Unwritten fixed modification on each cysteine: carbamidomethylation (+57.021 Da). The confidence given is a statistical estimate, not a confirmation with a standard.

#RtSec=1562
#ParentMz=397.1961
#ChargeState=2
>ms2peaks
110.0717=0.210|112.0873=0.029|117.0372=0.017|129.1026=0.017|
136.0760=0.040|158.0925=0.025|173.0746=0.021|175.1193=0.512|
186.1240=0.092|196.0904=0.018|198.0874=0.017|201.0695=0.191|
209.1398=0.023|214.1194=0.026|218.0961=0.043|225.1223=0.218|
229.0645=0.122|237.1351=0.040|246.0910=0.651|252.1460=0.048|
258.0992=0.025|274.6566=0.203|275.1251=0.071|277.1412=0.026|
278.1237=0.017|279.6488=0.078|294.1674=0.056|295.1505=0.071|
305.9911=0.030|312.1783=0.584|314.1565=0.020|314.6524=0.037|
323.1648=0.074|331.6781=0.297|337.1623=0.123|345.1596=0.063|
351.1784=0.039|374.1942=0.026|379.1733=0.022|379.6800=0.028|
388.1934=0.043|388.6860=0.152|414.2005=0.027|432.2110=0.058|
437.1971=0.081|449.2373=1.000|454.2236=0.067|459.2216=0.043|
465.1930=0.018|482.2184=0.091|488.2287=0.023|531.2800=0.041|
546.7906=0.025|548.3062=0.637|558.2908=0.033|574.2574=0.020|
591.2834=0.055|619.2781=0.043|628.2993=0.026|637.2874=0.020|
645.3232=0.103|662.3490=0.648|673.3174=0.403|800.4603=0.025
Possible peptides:
- MNVHHR (prob. 98%)
PTMs: none | Chemical formula: C32H52N14O8S | Share of listed intensity explained: 78% | Neutral mass: 792.378 Da | Residues the ladder does not order: none
Peak identities:
449.2373: y3
246.0910: b2
662.3490: y5
548.3062: y4
312.1783: y2
175.1193: y1
331.6781: y5++
110.0717: Imm-H
274.6566: y4++
388.6860: precursor-NH3++
229.0645: b2-NH3
645.3232: y5-NH3
186.1240: int NV-CO
482.2184: b4
323.1648: y5-NH3++
295.1505: y2-NH3
275.1251: int HH
454.2236: a4
345.1596: b3
432.2110: y3-NH3
294.1674: y2-H2O
591.2834: a5
388.1934: precursor-H2O++
218.0961: a2
619.2781: b5
531.2800: y4-NH3
237.1351: int VH
351.1784: int NVH
112.0873: Imm-R-NH3
214.1194: int NV
374.1942: int VHH
158.0925: y1-NH3
209.1398: int VH-CO
465.1930: b4-NH3

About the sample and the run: Biological source: Homo sapiens. Peptide fragmentation: HCD.